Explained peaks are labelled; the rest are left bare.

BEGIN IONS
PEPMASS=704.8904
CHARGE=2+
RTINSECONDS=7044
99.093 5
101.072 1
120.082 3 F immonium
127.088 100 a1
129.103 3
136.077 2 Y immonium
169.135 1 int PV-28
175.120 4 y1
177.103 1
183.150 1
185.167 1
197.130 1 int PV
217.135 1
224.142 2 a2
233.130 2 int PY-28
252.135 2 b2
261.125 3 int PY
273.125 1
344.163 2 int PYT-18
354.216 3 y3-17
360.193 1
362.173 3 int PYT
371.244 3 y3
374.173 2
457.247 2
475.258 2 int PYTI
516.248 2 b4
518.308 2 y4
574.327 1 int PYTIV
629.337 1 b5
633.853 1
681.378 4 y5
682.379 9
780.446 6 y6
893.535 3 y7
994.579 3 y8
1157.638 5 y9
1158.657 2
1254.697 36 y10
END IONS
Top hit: [Carbamidomethyl]-PPYTIVYFPVR, 85%
Mass error: +7.9 ppm; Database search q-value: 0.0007; Order taken from the database: P9-V10

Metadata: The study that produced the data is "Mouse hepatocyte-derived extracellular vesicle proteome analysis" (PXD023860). The sample was sourced from Mus musculus. Study of the proteome of extracellular vesicles released by wild-type mouse AML12 hepatocytes, examining fibronectin (FN1) as an EV constituent. EVs were purified from serum-free conditioned medium by differential ultracentrifugation and analysed by shotgun proteomics; no comparison groups are present in the deposited runs. Enzyme used for proteolysis: trypsin. MS/MS acquired on Q Exactive.